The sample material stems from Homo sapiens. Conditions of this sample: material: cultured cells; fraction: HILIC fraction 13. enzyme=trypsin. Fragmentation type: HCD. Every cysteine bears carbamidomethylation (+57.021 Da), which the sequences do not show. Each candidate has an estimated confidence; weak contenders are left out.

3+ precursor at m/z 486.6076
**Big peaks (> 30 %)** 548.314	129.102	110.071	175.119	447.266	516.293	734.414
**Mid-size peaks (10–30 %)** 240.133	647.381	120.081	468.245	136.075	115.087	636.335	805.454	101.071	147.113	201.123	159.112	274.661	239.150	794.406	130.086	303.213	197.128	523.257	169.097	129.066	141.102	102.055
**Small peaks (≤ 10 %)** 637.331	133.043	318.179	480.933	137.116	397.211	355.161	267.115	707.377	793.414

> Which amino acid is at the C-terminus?
R (arginine).

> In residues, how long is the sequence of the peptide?
Number of residues: 14.

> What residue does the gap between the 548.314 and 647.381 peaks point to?
It works out to 99.067, which fits valine (V) (residue mass 99.068).

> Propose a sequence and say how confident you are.
QKLDPAASVTGSKR
Chance of being right: 99%

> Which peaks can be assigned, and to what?
101.071 [a1] | 120.081 [b2-H2O++] | 141.102 [internal PA-CO] | 169.097 [internal PA] | 175.119 [y1] | 201.123 [internal VT] | 239.150 [b2-H2O] | 240.133 [b2-NH3] | 274.661 [y5++] | 303.213 [y2] | 318.179 [b6-H2O++] | 355.161 [internal DPAA] | 397.211 [b8-H2O++] | 447.266 [y4] | 468.245 [b4-NH3] | 480.933 [p-NH3+++] | 548.314 [y5] | 636.335 [b6-NH3] | 647.381 [y6] | 707.377 [b7-NH3] | 734.414 [y7] | 793.414 [b8-H2O] | 794.406 [b8-NH3] | 805.454 [y8]

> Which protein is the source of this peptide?
Proliferation marker protein Ki-67 (MKI67, P46013), residues 1440 to 1453.

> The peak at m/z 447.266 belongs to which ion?
The ion observed at m/z 447.266 is y4. It represents the last 4 residues (GSKR), charge 1+.

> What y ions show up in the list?
y1, y2, y4, y5, y6, y7 and y8.

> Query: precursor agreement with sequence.
Referenced to the computed m/z of 486.6072, the error is +0.8 ppm.